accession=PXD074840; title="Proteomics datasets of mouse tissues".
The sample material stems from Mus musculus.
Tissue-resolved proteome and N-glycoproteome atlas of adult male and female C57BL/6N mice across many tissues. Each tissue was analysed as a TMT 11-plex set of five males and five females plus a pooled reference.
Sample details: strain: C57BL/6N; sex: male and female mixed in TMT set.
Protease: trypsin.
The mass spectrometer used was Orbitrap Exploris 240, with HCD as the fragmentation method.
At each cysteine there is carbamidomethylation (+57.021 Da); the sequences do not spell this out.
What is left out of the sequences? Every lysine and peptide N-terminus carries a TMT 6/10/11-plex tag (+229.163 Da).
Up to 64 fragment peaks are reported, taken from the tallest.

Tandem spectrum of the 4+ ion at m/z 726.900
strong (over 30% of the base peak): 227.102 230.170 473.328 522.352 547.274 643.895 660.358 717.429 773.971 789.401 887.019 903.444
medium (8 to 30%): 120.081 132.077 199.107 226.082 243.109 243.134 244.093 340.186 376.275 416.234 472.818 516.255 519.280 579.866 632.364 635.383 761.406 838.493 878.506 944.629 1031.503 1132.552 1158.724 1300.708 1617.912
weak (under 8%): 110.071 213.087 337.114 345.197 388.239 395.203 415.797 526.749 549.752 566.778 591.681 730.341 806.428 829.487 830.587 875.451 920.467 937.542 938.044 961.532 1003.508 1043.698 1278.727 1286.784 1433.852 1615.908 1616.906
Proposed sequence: DAMLENQTPELFQDVNKPK [almost certain, 99%]
Theoretical neutral mass: 2903.5671 Da | Explained intensity: 90% | Cleavages seen: 18 of 18 | Source protein: Fatty acid synthase (Fasn, P19096) | Observed mass: 2903.571 Da
Identified fragments: imm F 120.081, int TP 199.107, int EN-H2O 226.082, int PE 227.102, tag ion 230.170, int NQ 243.109, int LE 243.134, int EN 244.093, int PEL 340.186, b1 345.197, y1 376.275, a2 388.239, y3++ 415.797, b2 416.234, y4++ 472.818, y2 473.328, a3 519.280, y5++ 522.352, b3 547.274, y6++ 579.866, y11+++ 591.681, a4 632.364, y7-NH3++ 635.383, y7++ 643.895, b4 660.358, y8++ 717.429, int PELFQD 730.341, a5 761.406, y9++ 773.971, b5 789.401, y10-H2O++ 829.487, y3 830.587, y10++ 838.493, a6 875.451, y11-NH3++ 878.506, y11++ 887.019, b6 903.444, y12++ 937.542, y12++ isotope 938.044, y4 944.629, a7 1003.508, b7 1031.503, y5 1043.698, b8 1132.552, y6 1158.724, y7 1286.784, y8 1433.852